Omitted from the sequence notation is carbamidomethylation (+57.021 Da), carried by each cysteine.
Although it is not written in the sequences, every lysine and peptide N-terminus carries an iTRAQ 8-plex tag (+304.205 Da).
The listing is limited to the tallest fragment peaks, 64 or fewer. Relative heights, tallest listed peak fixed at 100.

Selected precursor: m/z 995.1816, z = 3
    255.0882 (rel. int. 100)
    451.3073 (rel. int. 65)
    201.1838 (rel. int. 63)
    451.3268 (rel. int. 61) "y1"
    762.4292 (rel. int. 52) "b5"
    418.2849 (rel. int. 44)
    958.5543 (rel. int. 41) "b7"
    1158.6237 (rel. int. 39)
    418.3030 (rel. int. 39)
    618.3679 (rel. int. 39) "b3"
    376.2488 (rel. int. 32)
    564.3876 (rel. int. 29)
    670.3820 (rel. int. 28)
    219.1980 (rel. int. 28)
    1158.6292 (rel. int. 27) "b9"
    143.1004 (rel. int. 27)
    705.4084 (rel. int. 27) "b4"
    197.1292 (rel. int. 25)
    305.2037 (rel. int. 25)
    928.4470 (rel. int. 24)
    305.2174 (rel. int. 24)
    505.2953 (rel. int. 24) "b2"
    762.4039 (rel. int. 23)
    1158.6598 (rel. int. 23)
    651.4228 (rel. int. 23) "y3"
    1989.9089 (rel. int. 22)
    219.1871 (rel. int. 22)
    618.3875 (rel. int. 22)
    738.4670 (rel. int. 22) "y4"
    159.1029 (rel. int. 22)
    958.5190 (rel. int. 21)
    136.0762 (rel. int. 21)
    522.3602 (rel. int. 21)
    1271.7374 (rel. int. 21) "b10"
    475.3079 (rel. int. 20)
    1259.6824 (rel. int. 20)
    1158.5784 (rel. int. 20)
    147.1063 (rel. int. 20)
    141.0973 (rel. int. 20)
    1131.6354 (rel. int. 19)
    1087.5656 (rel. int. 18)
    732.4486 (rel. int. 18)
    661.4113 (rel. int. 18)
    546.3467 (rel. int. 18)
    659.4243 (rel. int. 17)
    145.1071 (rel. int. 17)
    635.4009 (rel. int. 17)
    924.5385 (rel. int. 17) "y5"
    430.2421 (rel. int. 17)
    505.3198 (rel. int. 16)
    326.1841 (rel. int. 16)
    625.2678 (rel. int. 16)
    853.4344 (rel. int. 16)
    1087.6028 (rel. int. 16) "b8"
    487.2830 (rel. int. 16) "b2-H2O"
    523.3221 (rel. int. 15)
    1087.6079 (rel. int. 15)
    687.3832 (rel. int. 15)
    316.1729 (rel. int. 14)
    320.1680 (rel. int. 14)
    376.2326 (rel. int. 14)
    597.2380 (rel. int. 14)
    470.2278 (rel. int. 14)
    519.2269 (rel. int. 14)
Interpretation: EALSGPVEALLDEASGDTWSSIK (99%)
Modified residues: only the fixed ones
Formula: C117[13C]14H211N31[15N]2O45
Monoisotopic mass: 2982.5647 Da
Precursor error: -14.0 ppm
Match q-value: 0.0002
Observed mass: 2982.523 Da

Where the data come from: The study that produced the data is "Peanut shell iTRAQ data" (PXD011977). Species sampled: Arachis hypogaea. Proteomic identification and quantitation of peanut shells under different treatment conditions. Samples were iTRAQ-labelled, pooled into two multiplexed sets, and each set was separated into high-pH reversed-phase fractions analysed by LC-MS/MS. Conditions of this sample: run type: fraction series; material: shell; extract: high-pH reversed-phase peptide fraction; itraq channels: mixed treatment conditions. Enzymatic digestion was performed using trypsin. Instrument for these spectra: TripleTOF 5600.